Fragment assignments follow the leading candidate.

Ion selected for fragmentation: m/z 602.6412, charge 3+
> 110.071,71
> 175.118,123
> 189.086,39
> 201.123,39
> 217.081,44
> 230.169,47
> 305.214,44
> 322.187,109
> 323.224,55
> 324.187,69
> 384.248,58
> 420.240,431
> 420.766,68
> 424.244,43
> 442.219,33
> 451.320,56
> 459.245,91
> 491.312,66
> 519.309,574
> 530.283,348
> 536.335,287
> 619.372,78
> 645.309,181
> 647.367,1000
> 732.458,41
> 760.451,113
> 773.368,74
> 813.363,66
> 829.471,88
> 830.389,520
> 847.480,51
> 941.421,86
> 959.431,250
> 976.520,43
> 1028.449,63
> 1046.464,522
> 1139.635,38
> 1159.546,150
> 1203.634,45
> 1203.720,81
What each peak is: 175.118 (y1); 322.187 (y2); 459.245 (y3); 530.283 (y4); 645.309 (y5); 773.368 (y6); 830.389 (y7); 959.431 (y8); 1046.464 (y9); 1159.546 (y10); 420.240 (b1); 519.309 (b2); 647.367 (b3); 760.451 (b4); 847.480 (b5); 976.520 (b6); 442.219 (y3-17); 813.363 (y7-17); 941.421 (y8-18); 1028.449 (y9-18); 829.471 (b5-18); 491.312 (a2); 619.372 (a3); 732.458 (a4); 189.086 (int(SE-28)); 201.123 (int(LS)); 217.081 (int(SE)); 110.071 (imm. H); 305.214 (cleaved tag)
Peptide: [TMTpro]-DVQLSEGQDAHFR
Estimated confidence: 99%
Molecular formula: C71[13C]7H121N21[15N]2O26; Calculated mass: 1804.9029 Da; Error: -0.6 ppm; Intensity explained: 86%; Bond coverage: 12 of 12; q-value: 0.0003; From protein: Obscurin (Obscn, A2AAJ9); Location: 5204-5216; Observed mass: 1804.902 Da

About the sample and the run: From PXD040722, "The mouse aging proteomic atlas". The sample is from Mus musculus. Conditions of this sample: strain: C57BL/6J; genotype: wild type; mixed in run: ages 6, 15, 24 and 30 months. The enzyme used for digestion was trypsin. Acquisition was done on Orbitrap Fusion Lumos.